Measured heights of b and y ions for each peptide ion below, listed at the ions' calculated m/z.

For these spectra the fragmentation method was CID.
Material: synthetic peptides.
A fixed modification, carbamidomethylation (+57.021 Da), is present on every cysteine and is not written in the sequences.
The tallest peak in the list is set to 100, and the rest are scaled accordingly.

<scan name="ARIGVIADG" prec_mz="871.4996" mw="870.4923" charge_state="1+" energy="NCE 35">
<mz_values>341.230 610.404 681.441 796.468 800.462</mz_values>
<intensity_values>2 5 13 100 2</intensity_values>
<annotation>"b3" "b6" "b7" "b8" "y8"</annotation>
</scan>

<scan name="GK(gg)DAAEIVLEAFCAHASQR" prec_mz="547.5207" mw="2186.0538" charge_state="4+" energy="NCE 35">
<mz_values>243.619 300.167 326.152 335.175 343.659 392.845 400.201 415.194 430.540 449.735 461.247 463.563 486.231 488.725 501.258 506.277 524.243 557.268 570.798 588.764 591.630 598.306 599.958 606.317 628.969 629.972 645.306 669.343 671.655 679.851 686.310 694.841 751.383 799.394 898.463 899.433</mz_values>
<intensity_values>2 2 2 2 1 2 10 7 26 25 2 17 3 49 9 21 28 6 9 100 1 1 1 12 1 1 65 2 1 2 10 14 3 15 9 5</intensity_values>
<annotation>"b4²⁺" "b2" "y8³⁺" "y6²⁺" "b6²⁺" "y10³⁺" "b7²⁺" "b3" "y11³⁺" "b8²⁺" "y4" "y12³⁺" "b4" "y8²⁺" "y13³⁺" "b9²⁺" "y9²⁺" "b5" "b10²⁺" "y10²⁺" "y16³⁺" "y5" "b16³⁺" "b11²⁺" "b17³⁺" "y17³⁺" "y11²⁺" "y6" "b18³⁺" "b12²⁺" "b6" "y12²⁺" "y13²⁺" "b7" "b8" "b16²⁺"</annotation>
</scan>

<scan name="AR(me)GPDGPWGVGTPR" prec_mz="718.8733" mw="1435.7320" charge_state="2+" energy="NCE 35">
<mz_values>242.161 272.172 299.183 333.172 430.241 511.262 529.309 532.767 568.284 569.786 583.291 586.331 598.296 631.817 665.337 683.355 851.416 869.463 908.437 926.484 1007.506 1138.564 1165.575 1195.585</mz_values>
<intensity_values>2 1 1 1 3 78 3 1 1 2 1 5 5 1 4 4 3 2 5 100 2 2 3 5</intensity_values>
<annotation>"b2" "y2" "b3" "b7²⁺" "y4" "b5" "y5" "b11²⁺" "b6" "y11²⁺" "b12²⁺" "y6" "y12²⁺" "b13²⁺" "b7" "y13²⁺" "b8" "y8" "b9" "y9" "b10" "y11" "b12" "y12"</annotation>
</scan>

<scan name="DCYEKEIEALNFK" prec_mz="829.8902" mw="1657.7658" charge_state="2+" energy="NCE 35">
<mz_values>276.065 294.181 408.224 439.128 482.261 521.308 546.308 568.171 569.740 592.345 610.830 626.282 683.303 692.361 696.266 721.388 756.837 772.377 834.472 938.392 963.515 1067.435 1091.609 1138.472 1220.652 1251.556 1365.599 1383.715 1512.667</mz_values>
<intensity_values>7 7 13 6 1 8 5 10 5 26 2 2 3 12 3 22 8 100 12 13 39 13 31 10 15 12 7 7 3</intensity_values>
<annotation>"b2" "y2" "y3" "b3" "y8²⁺" "y4" "y9²⁺" "b4" "b9²⁺" "y5" "y10²⁺" "b10²⁺" "b11²⁺" "y11²⁺" "b5" "y6" "b12²⁺" "y12²⁺" "y7" "b7" "y8" "b8" "y9" "b9" "y10" "b10" "b11" "y11" "b12"</annotation>
</scan>

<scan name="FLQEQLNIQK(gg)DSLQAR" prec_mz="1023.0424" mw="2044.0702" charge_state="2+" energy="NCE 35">
<mz_values>374.215 389.218 487.299 518.261 574.331 586.823 643.844 646.320 689.358 700.386 759.404 764.416 828.937 836.439 873.446 892.966 931.496 935.987 949.508 986.531 1059.554 1114.589 1172.638 1286.681 1356.727 1399.765 1471.754 1527.824 1558.786 1656.866 1671.870 1784.925 1799.929 1870.966</mz_values>
<intensity_values>14 7 11 7 55 3 2 9 58 2 16 3 6 2 10 8 60 1 6 33 100 8 42 91 13 40 17 13 2 10 7 1 6 6</intensity_values>
<annotation>"y3" "b3" "y4" "b4" "y5" "y9²⁺" "y10²⁺" "b5" "y6" "y11²⁺" "b6" "y12²⁺" "y13²⁺" "b13²⁺" "b7" "y14²⁺" "y7" "b15²⁺" "y15²⁺" "b8" "y8" "b9" "y9" "y10" "b10" "y11" "b11" "y12" "b12" "y13" "b13" "y14" "b14" "b15"</annotation>
</scan>

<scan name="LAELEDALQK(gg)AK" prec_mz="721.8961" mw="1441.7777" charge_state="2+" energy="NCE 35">
<mz_values>218.150 314.171 427.255 444.251 460.288 508.772 556.298 565.314 588.346 613.325 629.836 648.843 665.354 671.325 701.430 742.362 772.468 855.446 887.495 983.504 1016.537 1129.621 1225.642 1258.664 1296.679</mz_values>
<intensity_values>5 31 15 2 55 2 16 18 74 6 37 2 47 20 57 24 54 29 100 23 83 36 16 7 28</intensity_values>
<annotation>"y2" "b3" "b4" "y7²⁺" "y3" "y8²⁺" "b5" "y9²⁺" "y4" "b10²⁺" "y10²⁺" "b11²⁺" "y11²⁺" "b6" "y5" "b7" "y6" "b8" "y7" "b9" "y8" "y9" "b10" "y10" "b11"</annotation>
</scan>

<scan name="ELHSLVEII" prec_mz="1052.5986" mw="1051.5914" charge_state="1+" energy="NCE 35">
<mz_values>380.193 467.225 580.309 679.377 808.420 810.472 921.504 923.556</mz_values>
<intensity_values>2 2 7 29 41 6 100 2</intensity_values>
<annotation>"b3" "b4" "b5" "b6" "b7" "y7" "b8" "y8"</annotation>
</scan>

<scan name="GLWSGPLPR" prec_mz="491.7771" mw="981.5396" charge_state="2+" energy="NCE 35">
<mz_values>171.113 175.119 272.172 357.192 385.256 406.724 444.224 463.266 482.309 501.246 539.330 626.362 711.382 808.435 812.441</mz_values>
<intensity_values>4 1 18 17 1 100 29 3 87 13 54 46 11 1 16</intensity_values>
<annotation>"b2" "y1" "y2" "b3" "y3" "y7²⁺" "b4" "y8²⁺" "y4" "b5" "y5" "y6" "b7" "b8" "y7"</annotation>
</scan>

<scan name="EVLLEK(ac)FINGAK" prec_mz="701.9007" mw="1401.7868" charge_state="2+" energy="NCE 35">
<mz_values>229.118 275.171 325.187 342.202 377.721 389.214 410.240 451.255 455.286 474.761 502.298 531.303 564.819 584.329 587.845 628.848 637.379 649.367 754.435 819.472 901.503 948.515 1014.587 1061.599 1128.630 1174.683 1185.651 1256.688 1273.751</mz_values>
<intensity_values>14 10 1 17 6 47 9 4 21 11 38 47 18 18 100 19 23 72 26 71 29 92 38 45 38 22 6 55 9</intensity_values>
<annotation>"b2" "y3" "y6²⁺" "b3" "b6²⁺" "y4" "y7²⁺" "b7²⁺" "b4" "y8²⁺" "y5" "y9²⁺" "b9²⁺" "b5" "y10²⁺" "b11²⁺" "y11²⁺" "y6" "b6" "y7" "b7" "y8" "b8" "y9" "b9" "y10" "b10" "b11" "y11"</annotation>
</scan>